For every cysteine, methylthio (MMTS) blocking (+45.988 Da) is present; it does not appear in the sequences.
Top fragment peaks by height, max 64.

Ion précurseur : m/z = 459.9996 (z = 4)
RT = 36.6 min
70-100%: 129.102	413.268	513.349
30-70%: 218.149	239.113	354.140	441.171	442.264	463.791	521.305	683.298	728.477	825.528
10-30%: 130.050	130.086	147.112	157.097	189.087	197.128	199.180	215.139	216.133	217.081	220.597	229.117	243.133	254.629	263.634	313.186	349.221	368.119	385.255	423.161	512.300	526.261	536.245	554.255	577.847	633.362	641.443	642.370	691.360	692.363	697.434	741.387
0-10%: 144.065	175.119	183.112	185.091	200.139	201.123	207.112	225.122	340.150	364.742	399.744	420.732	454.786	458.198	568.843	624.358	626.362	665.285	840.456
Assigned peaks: 147.112 is y1 | 513.349 is y4 | 641.443 is y5 | 728.477 is y6 | 364.742 is y6++ | 825.528 is y7 | 413.268 is y7++ | 463.791 is y8++ | 521.305 is y9++ | 577.847 is y10++ | 642.370 is y11++ | 239.113 is b2 | 354.140 is b3 | 441.171 is b4 | 554.255 is b5 | 683.298 is b6 | 129.102 is y1-H2O | 130.086 is y1-NH3 | 200.139 is y3-NH3++ | 454.786 is y8-H2O++ | 512.300 is y9-H2O++ | 568.843 is y10-H2O++ | 633.362 is y11-H2O++ | 423.161 is b4-H2O | 536.245 is b5-H2O | 665.285 is b6-H2O | 526.261 is a5 | 157.097 is int. PS-CO | 183.112 is int. SI-H2O | 185.091 is int. PS | 189.087 is int. DT-CO | 201.123 is int. SI | 215.139 is int. IE-CO | 216.133 is int. SK | 217.081 is int. DT | 225.122 is int. IE-H2O | 229.117 is int. LD | 243.133 is int. IE | 313.186 is int. PSK
Top hit: THDSIELDTPSKPLRK
Confidence: almost certain, 99%
Modifications: none
Molecular formula: C79H133N23O27
Mass error: -2.6 ppm
Matched intensity: 73%
Bonds covered: 12 of 15
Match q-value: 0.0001
Residues whose order the peaks leave open: T1-H2, P13-R15

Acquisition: Material from Marchantia polymorpha was analysed. Cleavage enzyme: trypsin. Which instrument and fragmentation? Orbitrap Exploris 480 and HCD.